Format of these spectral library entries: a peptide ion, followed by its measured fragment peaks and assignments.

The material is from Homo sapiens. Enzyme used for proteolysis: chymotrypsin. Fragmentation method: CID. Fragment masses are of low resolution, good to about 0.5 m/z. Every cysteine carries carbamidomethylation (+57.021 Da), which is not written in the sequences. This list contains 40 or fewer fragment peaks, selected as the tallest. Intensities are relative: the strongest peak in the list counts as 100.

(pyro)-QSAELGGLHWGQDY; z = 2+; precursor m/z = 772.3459
#1 x=399.18 y=32 (b(4)+)
#2 x=512.27 y=30 (b(5)+)
#3 x=591.24 y=36
#4 x=626.29 y=28 (b(7)+)
#5 x=641.47 y=41
#6 x=668.36 y=44 (y(5)+)
#7 x=681.94 y=46 (b(13)++)
#8 x=697.57 y=29
#9 x=701.07 y=28
#10 x=707.82 y=65
#11 x=712.05 y=28
#12 x=713.21 y=29
#13 x=722.58 y=33
#14 x=727.02 y=27
#15 x=728.12 y=38
#16 x=728.99 y=38
#17 x=732.06 y=26
#18 x=739.27 y=87 (b(8)+)
#19 x=740.42 y=32 (b(8)+ iso1)
#20 x=751.63 y=28
#21 x=752.57 y=29
#22 x=754.26 y=81
#23 x=755.11 y=38
#24 x=757.69 y=26
#25 x=760.18 y=33
#26 x=761.00 y=33
#27 x=763.19 y=82 (parent-H2O++)
#28 x=763.89 y=28
#29 x=805.33 y=69 (y(6)+)
#30 x=876.43 y=56 (b(9)+)
#31 x=894.65 y=42
#32 x=919.62 y=49
#33 x=942.01 y=35
#34 x=975.44 y=42 (y(8)+)
#35 x=1032.47 y=100 (y(9)+)
#36 x=1033.64 y=46 (y(9)+ iso1)
#37 x=1068.78 y=63
#38 x=1145.53 y=28 (y(10)+)
#39 x=1247.55 y=62 (b(12)+)
#40 x=1362.55 y=31 (b(13)+)
P(correct): 99%

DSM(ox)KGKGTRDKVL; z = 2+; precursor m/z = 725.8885
#1 x=496.82 y=5
#2 x=534.63 y=6
#3 x=535.46 y=5
#4 x=562.31 y=7
#5 x=570.33 y=4
#6 x=578.97 y=7
#7 x=593.67 y=3
#8 x=602.92 y=4
#9 x=610.92 y=7
#10 x=619.56 y=8
#11 x=625.17 y=4
#12 x=628.48 y=11
#13 x=636.42 y=9
#14 x=642.55 y=5
#15 x=651.48 y=13
#16 x=659.51 y=5
#17 x=660.33 y=12 (b(12)++)
#18 x=661.14 y=4
#19 x=668.43 y=22 (y(12)++)
#20 x=671.49 y=4
#21 x=672.33 y=3
#22 x=681.56 y=5
#23 x=682.36 y=4
#24 x=683.99 y=14
#25 x=685.06 y=15
#26 x=689.39 y=5
#27 x=690.40 y=11
#28 x=691.35 y=4
#29 x=694.01 y=100
#30 x=694.93 y=6
#31 x=695.65 y=3
#32 x=698.97 y=30
#33 x=703.30 y=3 (b(7)-NH3+)
#34 x=707.50 y=31
#35 x=708.32 y=30
#36 x=709.26 y=9
#37 x=717.06 y=46 (parent-H2O++)
#38 x=788.54 y=7 (y(7)+)
#39 x=973.62 y=9 (y(9)+)
#40 x=1092.61 y=4 (b(10)+)
P(correct): 99%

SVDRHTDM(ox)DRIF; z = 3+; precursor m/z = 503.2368
#1 x=260.22 y=6
#2 x=298.27 y=4 (b(5)++)
#3 x=372.14 y=11
#4 x=385.98 y=7
#5 x=397.07 y=4
#6 x=406.39 y=17 (b(7)++)
#7 x=410.71 y=8 (b(10)+++)
#8 x=428.70 y=8
#9 x=433.00 y=5
#10 x=435.29 y=5 (y(3)+)
#11 x=437.96 y=8
#12 x=439.14 y=4
#13 x=441.25 y=6
#14 x=448.42 y=9 (b(11)+++ or y(7)-H2O++)
#15 x=454.36 y=8
#16 x=458.47 y=5
#17 x=467.27 y=19
#18 x=476.01 y=34
#19 x=480.80 y=6
#20 x=481.99 y=100
#21 x=485.28 y=67
#22 x=486.31 y=7
#23 x=489.40 y=4
#24 x=491.31 y=11
#25 x=493.98 y=26
#26 x=494.79 y=15
#27 x=497.32 y=86 (parent-H2O+++)
#28 x=550.38 y=5 (y(4)+)
#29 x=595.44 y=13
#30 x=596.38 y=9
#31 x=603.94 y=11 (y(9)++)
#32 x=626.48 y=6
#33 x=629.50 y=8
#34 x=652.64 y=12 (y(10)-H2O++ or y(10)-NH3++)
#35 x=653.35 y=5
#36 x=661.53 y=49 (y(10)++)
#37 x=671.93 y=5 (b(11)++)
#38 x=697.30 y=9 (y(5)+)
#39 x=711.09 y=5 (y(11)++)
#40 x=874.36 y=5
P(correct): 99%